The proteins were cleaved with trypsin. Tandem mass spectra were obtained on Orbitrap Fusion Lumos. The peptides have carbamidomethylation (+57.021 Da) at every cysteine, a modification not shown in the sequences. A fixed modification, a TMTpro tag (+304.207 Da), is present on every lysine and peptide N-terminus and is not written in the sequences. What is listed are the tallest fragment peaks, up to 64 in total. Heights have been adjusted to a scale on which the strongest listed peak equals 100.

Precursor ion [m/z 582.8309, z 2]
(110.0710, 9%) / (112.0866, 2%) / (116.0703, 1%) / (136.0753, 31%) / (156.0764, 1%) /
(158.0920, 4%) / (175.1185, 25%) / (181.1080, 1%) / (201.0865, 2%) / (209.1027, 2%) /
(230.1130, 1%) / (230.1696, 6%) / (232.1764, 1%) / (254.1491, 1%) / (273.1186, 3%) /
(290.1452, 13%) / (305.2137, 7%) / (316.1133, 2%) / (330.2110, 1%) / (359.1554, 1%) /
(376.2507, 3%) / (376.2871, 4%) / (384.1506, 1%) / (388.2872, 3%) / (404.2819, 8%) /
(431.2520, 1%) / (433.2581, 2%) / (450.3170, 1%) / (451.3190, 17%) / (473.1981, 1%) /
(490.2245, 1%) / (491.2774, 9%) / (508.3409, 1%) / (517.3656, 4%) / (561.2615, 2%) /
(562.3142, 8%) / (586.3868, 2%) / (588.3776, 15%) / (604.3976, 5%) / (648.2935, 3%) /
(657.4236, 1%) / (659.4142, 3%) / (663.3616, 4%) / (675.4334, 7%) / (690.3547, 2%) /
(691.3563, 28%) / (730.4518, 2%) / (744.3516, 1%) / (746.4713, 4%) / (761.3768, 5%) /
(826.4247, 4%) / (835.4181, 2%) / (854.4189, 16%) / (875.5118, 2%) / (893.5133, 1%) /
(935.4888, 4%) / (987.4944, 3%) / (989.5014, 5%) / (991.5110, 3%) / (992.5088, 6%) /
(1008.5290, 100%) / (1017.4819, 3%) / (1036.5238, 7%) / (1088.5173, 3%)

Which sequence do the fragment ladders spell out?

The precursor m/z of 582.8309 at charge 2+ translates to a neutral mass of 1163.647 Da.

Reading from the C-terminal end, the y series starts at water plus a proton (19.018):
y1 175.1185: +156.1007 = R
y2 290.1452: +115.0267 = D
y4 490.2245: +200.0793 = a gap, perhaps A + E
y5 561.2615: +71.0370 = A
y6 648.2935: +87.0320 = S
y7 761.3768: +113.0833 = L/I
From the final y ion to the whole peptide (MH+): 403.28 = V with the terminal +304.21

b series from the N-terminal end, starting value H+ (1.007):
b1 404.2819: +403.2746 = V with the terminal +304.21
b2 517.3656: +113.0837 = L/I
b3 604.3976: +87.0320 = S
b4 675.4334: +71.0358 = A
b5 746.4713: +71.0379 = A
b6 875.5118: +129.0405 = E
Beyond the last b ion, up to the whole peptide (MH+, less water): 271.13 = a gap, perhaps D + R

The peptide comes out as VLSAAEDR, calculated mass 1163.647 Da. Caveat: nothing in these steps tells L from I.

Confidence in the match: confident
Annotation: 112.0866 imm R-NH3; 158.0920 y(1)-NH3; 175.1185 y(1); 230.1130 SAA internal; 273.1186 y(2)-NH3; 290.1452 y(2); 305.2137 intact tag; 316.1133 AED internal; 359.1554 SAAE internal; 376.2871 a(1); 404.2819 b(1); 473.1981 y(4)-NH3; 490.2245 y(4); 517.3656 b(2); 561.2615 y(5); 586.3868 b(3)-H2O; 604.3976 b(3); 648.2935 y(6); 657.4236 b(4)-H2O; 675.4334 b(4); 744.3516 y(7)-NH3; 746.4713 b(5); 761.3768 y(7); 875.5118 b(6)
Probable co-eluting peptide: ADAEYYAAHK/3 at m/z 582.98, with 451.3190 y(1); 491.2774 b(2); 562.3142 b(3); 588.3776 y(2); 659.4142 y(3); 691.3563 b(4); 730.4518 y(4); 854.4189 b(5); 893.5133 y(5); 1017.4819 b(6); 1088.5173 b(7)